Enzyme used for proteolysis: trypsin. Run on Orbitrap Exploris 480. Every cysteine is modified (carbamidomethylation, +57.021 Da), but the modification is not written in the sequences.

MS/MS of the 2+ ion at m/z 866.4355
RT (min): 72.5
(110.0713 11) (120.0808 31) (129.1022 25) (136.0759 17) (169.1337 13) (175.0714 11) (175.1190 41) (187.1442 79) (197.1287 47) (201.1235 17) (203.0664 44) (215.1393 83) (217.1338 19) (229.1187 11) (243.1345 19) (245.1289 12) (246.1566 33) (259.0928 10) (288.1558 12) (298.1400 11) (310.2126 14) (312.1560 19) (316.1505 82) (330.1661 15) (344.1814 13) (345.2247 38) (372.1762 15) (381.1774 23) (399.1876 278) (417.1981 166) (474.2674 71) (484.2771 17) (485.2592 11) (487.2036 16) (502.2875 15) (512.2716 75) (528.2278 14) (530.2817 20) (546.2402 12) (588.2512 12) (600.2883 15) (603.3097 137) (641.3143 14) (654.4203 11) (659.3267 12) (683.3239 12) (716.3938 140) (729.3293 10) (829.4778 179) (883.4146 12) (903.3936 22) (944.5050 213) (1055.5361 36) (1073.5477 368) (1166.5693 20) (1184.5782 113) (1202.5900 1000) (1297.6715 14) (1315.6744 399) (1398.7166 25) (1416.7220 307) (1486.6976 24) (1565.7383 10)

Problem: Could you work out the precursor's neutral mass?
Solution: The neutral mass is 1730.856 Da, from (m/z − 1.00728) × 2.

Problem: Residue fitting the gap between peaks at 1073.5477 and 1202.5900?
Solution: Gap of 129.0423 observed, consistent with residue mass 129.0426 for glutamate (E).

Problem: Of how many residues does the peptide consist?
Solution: A total of 15 residues.

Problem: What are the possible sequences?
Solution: SDITIEEDLIEEVAR
Match probability: 0.99

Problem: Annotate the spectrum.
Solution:
m/z 1202.5900: y10
m/z 1315.6744: y11
m/z 1073.5477: y9
m/z 1416.7220: y12
m/z 399.1876: b4-H2O
m/z 944.5050: y8
m/z 829.4778: y7
m/z 417.1981: b4
m/z 716.3938: y6
m/z 603.3097: y5
m/z 1184.5782: y10-H2O
m/z 215.1393: int IT
m/z 316.1505: b3
m/z 187.1442: int IT-CO
m/z 512.2716: b5-H2O
m/z 474.2674: y4
m/z 197.1287: int IT-H2O
m/z 203.0664: b2
m/z 175.1190: y1
m/z 345.2247: y3
m/z 1055.5361: y9-H2O
m/z 246.1566: y2
m/z 1398.7166: y12-H2O
m/z 903.3936: b8
m/z 530.2817: b5
m/z 312.1560: int DIT-H2O
m/z 243.1345: int IE
m/z 201.1235: int DI-CO
m/z 487.2036: int IEED
m/z 372.1762: int IEE
m/z 330.1661: int DIT
m/z 502.2875: a5
m/z 1297.6715: y11-H2O
m/z 641.3143: b6-H2O
m/z 344.1814: int TIE
m/z 288.1558: a3
m/z 659.3267: b6
m/z 175.0714: a2
m/z 229.1187: int DI
m/z 485.2592: int LIEE
m/z 298.1400: b3-H2O
m/z 259.0928: int EE